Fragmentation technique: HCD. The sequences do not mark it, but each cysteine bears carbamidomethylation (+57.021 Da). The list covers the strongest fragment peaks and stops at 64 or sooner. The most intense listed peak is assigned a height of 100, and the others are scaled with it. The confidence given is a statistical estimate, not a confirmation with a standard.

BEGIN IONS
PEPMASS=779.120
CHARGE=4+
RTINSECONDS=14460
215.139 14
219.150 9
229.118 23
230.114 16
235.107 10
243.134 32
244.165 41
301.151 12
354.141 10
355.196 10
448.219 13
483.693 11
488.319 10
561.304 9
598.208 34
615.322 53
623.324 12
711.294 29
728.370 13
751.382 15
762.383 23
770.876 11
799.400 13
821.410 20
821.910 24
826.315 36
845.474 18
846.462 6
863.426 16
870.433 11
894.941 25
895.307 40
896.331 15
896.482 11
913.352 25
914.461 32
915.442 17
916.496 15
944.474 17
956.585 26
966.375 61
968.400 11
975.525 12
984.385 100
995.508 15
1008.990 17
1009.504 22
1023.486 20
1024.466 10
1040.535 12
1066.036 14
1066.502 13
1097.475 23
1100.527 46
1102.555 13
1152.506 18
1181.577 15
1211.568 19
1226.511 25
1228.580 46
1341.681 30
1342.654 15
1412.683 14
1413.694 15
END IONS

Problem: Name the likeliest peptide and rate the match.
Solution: SHEEDIDSAIEVFTQAIQWYQNHQPK
Assignment confidence: near certain, 99%

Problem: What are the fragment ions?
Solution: 244.17 = y2; 623.32 = y5; 751.38 = y6; 1100.53 = y8; 1228.58 = y9; 1341.68 = y10; 1412.68 = y11; 770.88 = y12++; 821.41 = y13++; 894.94 = y14++; 944.47 = y15++; 1008.99 = y16++; 354.14 = b3; 598.21 = b5; 711.29 = b6; 826.32 = b7; 913.35 = b8; 984.39 = b9; 1097.48 = b10; 1226.51 = b11; 355.20 = y3-NH3; 1211.57 = y9-NH3; 966.38 = b9-H2O; 483.69 = b9-H2O++; 215.14 = int(IE-CO); 229.12 = int(DI); 230.11 = int(TQ); 243.13 = int(IE); 301.15 = int(TQA); 448.22 = int(FTQA); 821.91 = y13++ iso1; 1413.69 = y11 iso1

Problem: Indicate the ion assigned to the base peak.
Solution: m/z 984.385: b9, the first 9 residues (SHEEDIDSA), charge 1+.